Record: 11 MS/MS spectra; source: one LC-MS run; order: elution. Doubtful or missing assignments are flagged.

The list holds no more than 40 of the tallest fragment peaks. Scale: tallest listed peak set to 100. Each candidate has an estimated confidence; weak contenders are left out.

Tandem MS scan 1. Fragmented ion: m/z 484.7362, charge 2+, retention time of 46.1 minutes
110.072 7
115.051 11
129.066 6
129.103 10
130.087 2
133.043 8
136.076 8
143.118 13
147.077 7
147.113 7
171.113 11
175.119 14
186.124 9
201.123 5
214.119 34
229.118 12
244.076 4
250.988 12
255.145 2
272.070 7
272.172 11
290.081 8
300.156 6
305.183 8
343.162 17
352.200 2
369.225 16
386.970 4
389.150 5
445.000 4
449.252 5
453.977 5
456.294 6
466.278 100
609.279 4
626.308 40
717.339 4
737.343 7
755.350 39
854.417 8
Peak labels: [(175.119, "y1"), (272.172, "y2"), (369.225, "y3"), (466.278, "y4"), (626.308, "y5"), (755.350, "y6"), (854.417, "y7"), (115.051, "b1"), (214.119, "b2"), (343.162, "b3"), (255.145, "y2-NH3"), (352.200, "y3-NH3"), (449.252, "y4-NH3"), (609.279, "y5-NH3"), (737.343, "y6-H2O"), (186.124, "a2"), (201.123, "VE-CO internal"), (229.118, "VE internal"), (272.070, "EC[Carbamidomethyl]-H2O internal"), (290.081, "EC[Carbamidomethyl] internal"), (389.150, "VEC[Carbamidomethyl] internal"), (133.043, "Imm-C(cam)")]
Peptide matches: {"[Carbamyl]-AVEC[Carbamidomethyl]PPPR": "99%"}
Modifications: carbamylation on the N-terminus and carbamidomethylation on C4
Calculated mass: 967.4546 Da
Explained intensity: 75%
Bond coverage: 7 of 7
Species: Homo sapiens

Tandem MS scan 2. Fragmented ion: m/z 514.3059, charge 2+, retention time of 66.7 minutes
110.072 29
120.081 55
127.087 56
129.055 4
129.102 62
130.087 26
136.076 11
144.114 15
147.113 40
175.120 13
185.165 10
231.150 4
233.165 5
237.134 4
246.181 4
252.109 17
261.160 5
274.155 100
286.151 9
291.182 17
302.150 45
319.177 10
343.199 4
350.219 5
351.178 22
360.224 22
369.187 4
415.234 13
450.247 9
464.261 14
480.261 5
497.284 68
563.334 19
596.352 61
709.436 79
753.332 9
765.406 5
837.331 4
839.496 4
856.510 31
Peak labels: [(147.113, "y1"), (246.181, "y2"), (360.224, "y3"), (497.284, "y4"), (596.352, "y5"), (709.436, "y6"), (856.510, "y7"), (319.177, "b2"), (129.102, "y1-H2O"), (130.087, "y1-NH3"), (343.199, "y3-NH3"), (480.261, "y4-NH3"), (302.150, "b2-NH3"), (415.234, "b3-NH3"), (765.406, "b6-NH3"), (144.114, "a1"), (291.182, "a2"), (233.165, "FL-CO internal"), (237.134, "VH internal"), (252.109, "HN internal"), (261.160, "FL internal"), (350.219, "LVH internal"), (351.178, "VHN internal"), (450.247, "VHNV internal"), (464.261, "LVHN internal"), (110.072, "Imm-H"), (120.081, "Imm-F")]
Peptide matches: {"[Carbamyl]-KFLVHNVK": "99%"}
Modifications: carbamylation on the N-terminus
Calculated mass: 1026.5974 Da
Explained intensity: 73%
Bond coverage: 7 of 7
Species: Homo sapiens

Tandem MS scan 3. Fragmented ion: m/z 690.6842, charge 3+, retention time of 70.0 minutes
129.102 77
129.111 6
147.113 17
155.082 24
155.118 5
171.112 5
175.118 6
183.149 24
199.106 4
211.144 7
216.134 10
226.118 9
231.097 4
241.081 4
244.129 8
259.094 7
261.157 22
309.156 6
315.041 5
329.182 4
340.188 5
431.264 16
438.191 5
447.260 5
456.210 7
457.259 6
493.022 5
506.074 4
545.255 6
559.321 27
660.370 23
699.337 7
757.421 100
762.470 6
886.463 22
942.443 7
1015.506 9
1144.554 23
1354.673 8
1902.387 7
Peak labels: [(147.113, "y1"), (261.157, "y2"), (431.264, "y4"), (216.134, "y4^2"), (559.321, "y6"), (660.370, "y7"), (757.421, "y8"), (886.463, "y9"), (1015.506, "y10"), (1144.554, "y11"), (1354.673, "y13"), (129.102, "y1-H2O"), (244.129, "y2-NH3"), (226.118, "b2-NH3"), (699.337, "b6-NH3"), (171.112, "GL internal"), (183.149, "PI-CO internal"), (199.106, "PT internal"), (211.144, "PI internal"), (231.097, "EE-CO internal"), (241.081, "EE-H2O internal"), (259.094, "EE internal"), (340.188, "EPI internal")]
Peptide matches: {"[Carbamyl]-KAESKEPIEEEPTGAGLNK": "99%"}
Modifications: carbamylation on the N-terminus
Calculated mass: 2069.0277 Da
Explained intensity: 79%
Bond coverage: 10 of 18
Species: Homo sapiens

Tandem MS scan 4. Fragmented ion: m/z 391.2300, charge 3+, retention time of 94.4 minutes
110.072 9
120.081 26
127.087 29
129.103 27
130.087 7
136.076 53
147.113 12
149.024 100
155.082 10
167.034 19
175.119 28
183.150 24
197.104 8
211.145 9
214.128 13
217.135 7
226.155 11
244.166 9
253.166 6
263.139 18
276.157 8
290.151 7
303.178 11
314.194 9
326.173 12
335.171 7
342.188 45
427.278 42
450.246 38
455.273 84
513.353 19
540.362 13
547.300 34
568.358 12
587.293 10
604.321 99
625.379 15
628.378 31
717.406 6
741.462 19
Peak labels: [(175.119, "y1"), (303.178, "y2"), (450.246, "y3"), (547.300, "y4"), (604.321, "y5"), (717.406, "y6"), (214.128, "b2"), (342.188, "b3"), (455.273, "b4"), (568.358, "b5"), (625.379, "b6"), (587.293, "y5-NH3"), (197.104, "b2-NH3"), (314.194, "a3"), (427.278, "a4"), (540.362, "a5"), (127.087, "GP-CO internal"), (155.082, "GP internal"), (120.081, "Imm-F")]
Peptide matches: {"GRQIIGPFQR": "99%"}
Modifications: none
Calculated mass: 1170.6622 Da
Explained intensity: 56%
Bond coverage: 8 of 9
Species: Homo sapiens

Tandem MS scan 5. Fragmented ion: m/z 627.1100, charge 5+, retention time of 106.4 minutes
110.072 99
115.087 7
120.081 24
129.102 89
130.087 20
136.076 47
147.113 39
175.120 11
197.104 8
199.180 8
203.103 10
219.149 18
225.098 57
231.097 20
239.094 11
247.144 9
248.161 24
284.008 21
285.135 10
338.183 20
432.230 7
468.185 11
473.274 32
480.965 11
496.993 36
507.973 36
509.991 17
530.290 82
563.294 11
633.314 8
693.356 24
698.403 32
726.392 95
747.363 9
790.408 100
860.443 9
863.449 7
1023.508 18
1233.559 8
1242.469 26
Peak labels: [(147.113, "y1"), (248.161, "y2"), (473.274, "y4"), (530.290, "y5"), (693.356, "y6"), (790.408, "y7"), (726.392, "b6"), (863.449, "b7"), (432.230, "b7^2"), (129.102, "y1-H2O"), (130.087, "y1-NH3"), (698.403, "a6"), (219.149, "FV-CO internal"), (247.144, "FV internal"), (285.135, "HF internal"), (110.072, "Imm-H"), (120.081, "Imm-F"), (136.076, "Imm-Y")]
Peptide matches: {"PRFEPVHFVASSSKDERQEDPYGPQTK": "90%"}
Modifications: none
Calculated mass: 3130.5108 Da
Explained intensity: 67%
Bond coverage: 8 of 26
Species: Homo sapiens

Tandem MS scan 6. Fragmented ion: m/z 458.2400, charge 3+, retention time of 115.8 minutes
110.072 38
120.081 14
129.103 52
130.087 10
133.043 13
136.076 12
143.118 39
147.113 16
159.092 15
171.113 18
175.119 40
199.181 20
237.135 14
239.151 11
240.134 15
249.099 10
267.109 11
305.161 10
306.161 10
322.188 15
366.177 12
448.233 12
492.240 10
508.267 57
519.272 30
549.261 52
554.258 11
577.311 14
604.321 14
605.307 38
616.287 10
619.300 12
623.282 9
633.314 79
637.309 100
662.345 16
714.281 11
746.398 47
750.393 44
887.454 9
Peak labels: [(175.119, "y1"), (322.188, "y2"), (508.267, "y3"), (637.309, "y4"), (750.393, "y5"), (887.454, "y6"), (305.161, "y2-NH3"), (619.300, "y4-H2O"), (239.151, "b2-H2O"), (240.134, "b2-NH3"), (120.081, "b2-H2O^2"), (604.321, "b5-H2O"), (605.307, "b5-NH3"), (249.099, "EH-H2O internal"), (267.109, "EH internal"), (366.177, "VEH internal"), (110.072, "Imm-H"), (159.092, "Imm-W")]
Peptide matches: {"QKVEHIEWFR via the M+1 peak": "60%", "Q[Deamidated]KVEHIEWFR": "30%"}
Species: Homo sapiens
Looks chimeric with: HVTSEC[Carbamidomethyl]LGWMR (3+), giving b2 237.135, y2 306.161, y3 492.240, y4 549.261, b5 554.258, y5 662.345

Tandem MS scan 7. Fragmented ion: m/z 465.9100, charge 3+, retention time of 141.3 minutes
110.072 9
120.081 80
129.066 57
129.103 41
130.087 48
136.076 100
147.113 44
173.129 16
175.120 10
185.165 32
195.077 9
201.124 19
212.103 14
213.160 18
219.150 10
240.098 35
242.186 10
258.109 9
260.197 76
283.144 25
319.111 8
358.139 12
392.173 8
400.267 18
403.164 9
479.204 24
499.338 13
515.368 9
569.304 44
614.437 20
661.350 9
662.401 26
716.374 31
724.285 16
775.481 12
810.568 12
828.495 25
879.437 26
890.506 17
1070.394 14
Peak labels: [(147.113, "y1"), (260.197, "y2"), (828.495, "y7"), (258.109, "b2"), (129.103, "y1-H2O"), (130.087, "y1-NH3"), (242.186, "y2-H2O"), (240.098, "b2-H2O"), (403.164, "b3-H2O"), (173.129, "SL-CO internal"), (201.124, "SL internal"), (120.081, "Imm-F"), (136.076, "Imm-Y")]
Peptide matches: {"EQYFSLRPDLK": "90%"}
Modifications: none
Calculated mass: 1394.7194 Da
Explained intensity: 51%
Bond coverage: 4 of 10
Species: Homo sapiens
Looks chimeric with: AGEFVDLYVPRK (3+), giving b2 129.066, y3 400.267, y4 499.338, y5 662.401, y6 775.481, y7 890.506

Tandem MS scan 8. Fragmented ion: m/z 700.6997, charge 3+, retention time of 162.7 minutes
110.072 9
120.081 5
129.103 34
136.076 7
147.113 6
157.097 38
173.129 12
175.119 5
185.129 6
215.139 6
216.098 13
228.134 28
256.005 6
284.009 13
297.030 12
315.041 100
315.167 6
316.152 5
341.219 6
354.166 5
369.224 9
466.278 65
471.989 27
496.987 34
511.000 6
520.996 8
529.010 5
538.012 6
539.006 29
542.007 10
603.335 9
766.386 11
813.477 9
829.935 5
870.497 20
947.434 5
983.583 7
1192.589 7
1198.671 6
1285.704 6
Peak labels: [(175.119, "y1"), (369.224, "y3"), (466.278, "y4"), (603.335, "y5"), (813.477, "y7"), (870.497, "y8"), (983.583, "y9"), (1198.671, "y11"), (1285.704, "y12"), (157.097, "b1"), (228.134, "b2"), (315.167, "b3"), (129.103, "a1"), (216.098, "SQ internal"), (316.152, "DSI internal"), (110.072, "Imm-H")]
Peptide matches: {"[Carbamyl]-LASQGDSISSQLGPIHPPPR": "99%"}
Modifications: carbamylation on the N-terminus
Calculated mass: 2099.0760 Da
Explained intensity: 44%
Bond coverage: 12 of 19
Species: Homo sapiens

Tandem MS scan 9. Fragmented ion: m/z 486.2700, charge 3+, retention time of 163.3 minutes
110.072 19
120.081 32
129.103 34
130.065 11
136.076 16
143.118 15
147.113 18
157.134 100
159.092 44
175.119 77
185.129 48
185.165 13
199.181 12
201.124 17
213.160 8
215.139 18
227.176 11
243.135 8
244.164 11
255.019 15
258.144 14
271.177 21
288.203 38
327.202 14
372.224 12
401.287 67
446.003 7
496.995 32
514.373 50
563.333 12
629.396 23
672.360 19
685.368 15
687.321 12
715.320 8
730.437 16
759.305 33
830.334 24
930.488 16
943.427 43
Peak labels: [(175.119, "y1"), (288.203, "y2"), (401.287, "y3"), (514.373, "y4"), (629.396, "y5"), (930.488, "y8"), (672.360, "y11^2"), (185.129, "b2"), (943.427, "b8"), (271.177, "y2-NH3"), (157.134, "a2"), (199.181, "II-CO internal"), (227.176, "II internal"), (159.092, "Imm-W")]
Peptide matches: {"LAWRDGEDIILR": "99%"}
Modifications: none
Calculated mass: 1455.7834 Da
Explained intensity: 57%
Bond coverage: 8 of 11
Species: Homo sapiens

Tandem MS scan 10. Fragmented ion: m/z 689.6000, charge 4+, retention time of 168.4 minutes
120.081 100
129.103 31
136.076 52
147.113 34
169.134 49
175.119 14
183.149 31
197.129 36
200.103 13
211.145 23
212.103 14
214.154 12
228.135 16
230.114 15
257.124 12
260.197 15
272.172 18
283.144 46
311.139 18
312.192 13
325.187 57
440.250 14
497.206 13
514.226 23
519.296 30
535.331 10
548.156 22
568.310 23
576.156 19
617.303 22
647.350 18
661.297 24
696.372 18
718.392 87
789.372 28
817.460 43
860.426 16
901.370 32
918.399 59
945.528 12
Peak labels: [(147.113, "y1"), (260.197, "y2"), (519.296, "y4"), (647.350, "y5"), (718.392, "y6"), (817.460, "y7"), (945.528, "y8"), (212.103, "b2"), (514.226, "b5"), (661.297, "b6"), (918.399, "b8"), (129.103, "y1-H2O"), (497.206, "b5-NH3"), (901.370, "b8-NH3"), (169.134, "PV-CO internal"), (183.149, "PL-CO internal"), (197.129, "PV internal"), (200.103, "AQ internal"), (211.145, "PL internal"), (228.135, "VQ internal"), (257.124, "QQ internal"), (312.192, "PLT internal"), (325.187, "PVQ internal"), (440.250, "QPLT internal"), (120.081, "Imm-F")]
Peptide matches: {"NPSTNFQEPVQPLTQ[Deamidated]QQVAQMQLK": "30%", "NPSTNFQEPVQ[Deamidated]PLTQQQVAQMQLK": "25%", "NPSTNFQEPVQPLTQQ[Deamidated]QVAQMQLK": "25%", "anything else": "20%"}

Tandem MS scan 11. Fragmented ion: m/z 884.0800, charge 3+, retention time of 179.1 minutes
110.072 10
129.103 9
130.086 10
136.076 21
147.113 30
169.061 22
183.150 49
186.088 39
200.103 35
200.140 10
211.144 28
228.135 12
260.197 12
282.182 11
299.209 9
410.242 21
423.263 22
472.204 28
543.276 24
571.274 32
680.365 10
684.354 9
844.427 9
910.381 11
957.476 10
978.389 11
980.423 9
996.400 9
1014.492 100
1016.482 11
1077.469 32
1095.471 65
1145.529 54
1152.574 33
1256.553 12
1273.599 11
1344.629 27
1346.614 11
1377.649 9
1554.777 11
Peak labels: [(147.113, "y1"), (260.197, "y2"), (423.263, "y3"), (680.365, "y5"), (957.476, "y7"), (1014.492, "y8"), (1145.529, "y9"), (1273.599, "y10"), (1344.629, "y11"), (1554.777, "y13"), (186.088, "b2"), (996.400, "b9"), (1095.471, "b10"), (129.103, "y1-H2O"), (130.086, "y1-NH3"), (1256.553, "y10-NH3"), (169.061, "b2-NH3"), (978.389, "b9-H2O"), (1077.469, "b10-H2O"), (183.150, "PI-CO internal"), (200.103, "AQ internal"), (200.140, "QV-CO internal"), (211.144, "PI internal"), (228.135, "QV internal"), (282.182, "PIA internal"), (410.242, "PIAQ internal"), (472.204, "EDQV internal"), (110.072, "Imm-H"), (136.076, "Imm-Y")]
Peptide matches: {"GQDEDQVHSVPIAQMGNYQEYLK via the M+1 peak": "90%"}
Modifications: none
Calculated mass: 2648.2177 Da
Explained intensity: 81%
Bond coverage: 12 of 22
Species: Homo sapiens

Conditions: Biological source: Homo sapiens. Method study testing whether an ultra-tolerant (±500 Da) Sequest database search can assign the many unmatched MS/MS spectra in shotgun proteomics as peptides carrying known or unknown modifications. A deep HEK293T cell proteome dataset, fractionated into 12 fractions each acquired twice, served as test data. Cleavage enzyme: trypsin. Peptide fragmentation: HCD.